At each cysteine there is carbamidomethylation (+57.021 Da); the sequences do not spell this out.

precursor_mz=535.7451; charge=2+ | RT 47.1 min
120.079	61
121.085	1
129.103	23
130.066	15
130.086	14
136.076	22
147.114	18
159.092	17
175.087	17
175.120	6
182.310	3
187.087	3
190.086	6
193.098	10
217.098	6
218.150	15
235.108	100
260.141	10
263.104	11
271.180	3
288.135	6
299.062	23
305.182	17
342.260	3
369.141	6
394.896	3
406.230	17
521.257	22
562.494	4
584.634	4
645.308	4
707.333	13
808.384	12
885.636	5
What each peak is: 147.114 (y1 +K); 218.150 (y2 +A); 305.182 (y3 +S); 406.230 (y4 +T); 521.257 (y5 +D); 707.333 (y6 +W); 808.384 (y7 +T); 263.104 (b2 +DF); 129.103 (y1-H2O); 130.086 (y1-NH3); 235.108 (a2); 260.141 (internal TW-CO); 288.135 (internal TW); 120.079 (imm. F); 159.092 (imm. W)
Suggested sequence: DFTWDTSAK
Confidence: 0.99
Calculated mass: 1069.4716 Da | Error: +3.7 ppm | Backbone bonds with an ion: 7 of 8 | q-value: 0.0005 | Stretches of unproven order: D1-F2

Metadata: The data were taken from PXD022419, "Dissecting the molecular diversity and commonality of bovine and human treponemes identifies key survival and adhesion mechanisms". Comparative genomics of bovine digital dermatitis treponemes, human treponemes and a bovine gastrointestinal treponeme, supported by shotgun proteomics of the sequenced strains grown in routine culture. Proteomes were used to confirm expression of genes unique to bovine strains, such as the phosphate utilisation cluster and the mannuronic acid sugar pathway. The sample: material: cell pellet. The digest was prepared with trypsin. MS used: Q Exactive.